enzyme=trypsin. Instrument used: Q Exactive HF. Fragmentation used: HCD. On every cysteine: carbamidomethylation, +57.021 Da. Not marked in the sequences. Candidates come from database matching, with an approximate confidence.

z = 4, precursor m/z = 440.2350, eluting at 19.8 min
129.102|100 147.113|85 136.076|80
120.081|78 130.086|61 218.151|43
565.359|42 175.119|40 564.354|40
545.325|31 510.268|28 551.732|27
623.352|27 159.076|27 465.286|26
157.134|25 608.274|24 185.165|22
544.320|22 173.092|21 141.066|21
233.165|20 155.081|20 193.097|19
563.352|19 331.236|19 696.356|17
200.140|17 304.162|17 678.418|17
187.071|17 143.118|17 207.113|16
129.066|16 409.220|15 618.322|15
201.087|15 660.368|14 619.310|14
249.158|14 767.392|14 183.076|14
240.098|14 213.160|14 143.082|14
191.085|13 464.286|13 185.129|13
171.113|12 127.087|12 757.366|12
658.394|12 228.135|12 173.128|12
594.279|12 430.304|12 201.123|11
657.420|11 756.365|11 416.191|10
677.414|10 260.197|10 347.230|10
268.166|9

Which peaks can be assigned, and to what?
y1-H2O+	129.102
y1+	147.113
imm. Y	136.076
y1-NH3+	130.086
y2+	218.151
b10++	608.274
y3+	331.236
y2-H2O+	200.140
a2+	143.118
b2+	171.113
y4+	430.304
y2-NH3+	201.123

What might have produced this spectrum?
{"LGETYRDHENIVIAK": 0.99}

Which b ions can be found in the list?
b2 and b10.

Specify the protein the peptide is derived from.
Protein disulfide-isomerase (P4HB, P09102), residues 415 to 429.

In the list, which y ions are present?
y1, y2, y3 and y4.